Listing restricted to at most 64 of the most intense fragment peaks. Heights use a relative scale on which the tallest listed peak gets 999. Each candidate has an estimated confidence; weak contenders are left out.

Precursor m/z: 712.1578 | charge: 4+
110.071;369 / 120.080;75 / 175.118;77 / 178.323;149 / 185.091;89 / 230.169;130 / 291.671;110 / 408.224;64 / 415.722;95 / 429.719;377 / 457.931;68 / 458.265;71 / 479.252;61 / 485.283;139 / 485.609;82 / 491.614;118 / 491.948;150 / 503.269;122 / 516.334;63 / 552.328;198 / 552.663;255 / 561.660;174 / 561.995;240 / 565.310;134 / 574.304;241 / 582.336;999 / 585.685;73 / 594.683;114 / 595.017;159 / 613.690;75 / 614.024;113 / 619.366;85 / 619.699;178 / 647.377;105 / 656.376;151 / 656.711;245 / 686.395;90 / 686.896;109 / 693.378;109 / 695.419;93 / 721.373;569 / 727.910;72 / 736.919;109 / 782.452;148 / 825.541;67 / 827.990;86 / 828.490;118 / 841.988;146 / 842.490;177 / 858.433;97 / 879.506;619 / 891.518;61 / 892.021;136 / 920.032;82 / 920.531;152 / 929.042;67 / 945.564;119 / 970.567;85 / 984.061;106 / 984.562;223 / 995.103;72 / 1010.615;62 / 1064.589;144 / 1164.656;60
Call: (tmt)-SGEAFHVGK(tmt)TPIVGQPSIPGGPVR (0.99)
Molecular formula: C123[13C]8H211N33[15N]2O35
Theoretical neutral mass: 2844.6016 Da
Mass error: +0.2 ppm
Matched intensity: 79%
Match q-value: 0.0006
Precursor neutral mass: 2844.602 Da
Fragment ions: 110.07 immonium H | 120.08 immonium F | 175.12 y1 | 185.09 internal PS | 230.17 intact tag | 291.67 y6 2+ | 408.22 internal PGGPV | 429.72 b6 2+ | 457.93 b9 3+ | 458.27 b9 3+ M+1 | 479.25 b7 2+ | 485.28 y5 | 491.61 b10 3+ | 491.95 b10 3+ M+1 | 503.27 b3 | 516.33 internal GK(tmt)T | 561.66 b12 3+ | 562.00 b12 3+ M+1 | 565.31 y6-NH3 | 574.30 b4 | 582.34 y6 | 594.68 b13 3+ | 595.02 b13 3+ M+1 | 613.69 b14 3+ | 614.02 b14 3+ M+1 | 656.38 b15 3+ | 656.71 b15 3+ M+1 | 686.40 b9 2+ | 686.90 b9 2+ M+1 | 693.38 a5 | 695.42 y7 | 721.37 b5 | 727.91 b10-H2O 2+ | 736.92 b10 2+ | 782.45 y8 | 841.99 b12 2+ | 842.49 b12 2+ M+1 | 858.43 b6 | 879.51 y9 | 891.52 b13 2+ | 920.03 b14 2+ | 920.53 b14 2+ M+1 | 984.06 b15 2+ | 984.56 b15 2+ M+1 | 1064.59 y11

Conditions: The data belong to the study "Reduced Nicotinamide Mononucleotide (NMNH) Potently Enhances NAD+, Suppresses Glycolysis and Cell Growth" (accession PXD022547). The biological source of the sample is Homo sapiens. The sample: material: cultured cells. Digestion enzyme: trypsin. The instrument was Orbitrap Fusion Lumos, and the fragmentation method was HCD.